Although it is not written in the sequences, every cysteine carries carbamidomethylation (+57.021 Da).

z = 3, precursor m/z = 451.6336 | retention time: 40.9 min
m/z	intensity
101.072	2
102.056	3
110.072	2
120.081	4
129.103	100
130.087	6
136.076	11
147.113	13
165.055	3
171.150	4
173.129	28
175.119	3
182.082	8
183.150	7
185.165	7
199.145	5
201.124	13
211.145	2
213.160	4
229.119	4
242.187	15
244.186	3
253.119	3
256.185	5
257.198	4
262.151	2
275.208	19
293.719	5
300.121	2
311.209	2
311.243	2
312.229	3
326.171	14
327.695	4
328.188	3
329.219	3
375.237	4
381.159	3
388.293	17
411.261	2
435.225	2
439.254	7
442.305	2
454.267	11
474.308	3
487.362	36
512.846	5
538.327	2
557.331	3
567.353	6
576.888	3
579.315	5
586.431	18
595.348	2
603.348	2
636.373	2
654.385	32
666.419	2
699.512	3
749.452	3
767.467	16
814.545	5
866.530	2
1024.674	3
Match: SLKPIDIVVLKK
How sure: 0.99
Chemical formula: C64H117N15O16; Mass error: -1.0 ppm; Share of listed intensity explained: 84%; Bond coverage: 9 of 11; Protein: Septin-type G domain-containing protein (FUG_LOCUS355997, A0A2H3FXA9); Location: 157-168; Protein's organism: Gibberella zeae; Observed mass: 1351.879 Da; Cleavage: one end was not made by the enzyme
Ion assignments:
m/z 129.10: y1-H2O
m/z 130.09: y1-NH3
m/z 147.11: y1
m/z 171.15: int. VV-CO
m/z 173.13: a2
m/z 183.15: int. PI-CO
m/z 185.17: int. IV-CO
m/z 199.15: int. VV
m/z 201.12: b2
m/z 211.15: int. PI
m/z 213.16: int. IV
m/z 229.12: int. ID
m/z 242.19: int. LK
m/z 244.19: y4++
m/z 257.20: y2-H2O
m/z 275.21: y2
m/z 293.72: y5++
m/z 311.21: b3-H2O
m/z 312.23: int. IVV
m/z 326.17: int. PID
m/z 327.70: b6++
m/z 328.19: int. DIV
m/z 329.22: b3
m/z 375.24: b7-H2O++
m/z 388.29: y3
m/z 439.25: int. PIDI
m/z 454.27: int. KPID
m/z 487.36: y4
m/z 512.85: y9++
m/z 538.33: int. PIDIV
m/z 576.89: y10++
m/z 586.43: y5
m/z 636.37: b6-H2O
m/z 654.39: b6
m/z 699.51: y6
m/z 749.45: b7-H2O
m/z 767.47: b7
m/z 814.55: y7
m/z 866.53: b8
m/z 1024.67: y9

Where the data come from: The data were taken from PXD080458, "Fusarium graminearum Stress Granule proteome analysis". Sample from Fusarium graminearum. Sample conditions: extract: stress granule-enriched fraction. enzyme=trypsin. Instrument used: Q Exactive.